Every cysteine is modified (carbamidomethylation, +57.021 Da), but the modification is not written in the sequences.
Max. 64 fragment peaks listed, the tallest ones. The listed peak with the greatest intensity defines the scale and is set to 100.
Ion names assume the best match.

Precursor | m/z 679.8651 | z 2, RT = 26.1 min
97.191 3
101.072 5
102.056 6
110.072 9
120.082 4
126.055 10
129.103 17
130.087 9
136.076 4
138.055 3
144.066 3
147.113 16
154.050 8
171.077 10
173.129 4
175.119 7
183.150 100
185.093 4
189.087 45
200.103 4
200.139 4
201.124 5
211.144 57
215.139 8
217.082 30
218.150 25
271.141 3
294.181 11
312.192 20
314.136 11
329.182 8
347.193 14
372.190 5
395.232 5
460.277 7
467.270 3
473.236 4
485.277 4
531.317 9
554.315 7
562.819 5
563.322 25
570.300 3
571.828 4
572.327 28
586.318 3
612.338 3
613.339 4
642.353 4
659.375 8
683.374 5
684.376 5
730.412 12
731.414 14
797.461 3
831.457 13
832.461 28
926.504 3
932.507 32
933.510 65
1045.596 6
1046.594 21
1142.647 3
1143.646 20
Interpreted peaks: {"Imm-Q": 101.072, "Imm-E": 102.056, "y1-H2O": 129.103, "y1-NH3": 130.087, "y1": 147.113, "a2": 189.087, "y2-H2O": 200.139, "y2-NH3": 201.124, "b2": 217.082, "y2": 218.150, "int(AQA)": 271.141, "int(PLT-H2O)": 294.181, "int(PLT)": 312.192, "b3": 314.136, "y3-H2O": 329.182, "y3": 347.193, "int(TAQA)": 372.190, "y4": 460.277, "y5": 531.317, "y11-H2O^2+": 562.819, "y11^2+": 571.828, "int(PLTTAQ)": 612.338, "y6-NH3": 642.353, "y6": 659.375, "y7": 730.412, "y8": 831.457, "y9": 932.507, "y10": 1045.596, "y11": 1142.647}
ID: SEPLTTAQAIEAK (very strong)
Molecular formula: C58H99N15O22
Monoisotopic mass: 1357.7089 Da
Share of listed intensity explained: 41%
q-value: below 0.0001
From protein: non-specific serine/threonine protein kinase (GEV33_009698, A0A8J6LAL0)
Precursor neutral mass: 1357.716 Da

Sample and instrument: Recorded for this sample: material: dried whole insect powder. Digest: trypsin. These spectra were measured on Q Exactive HF.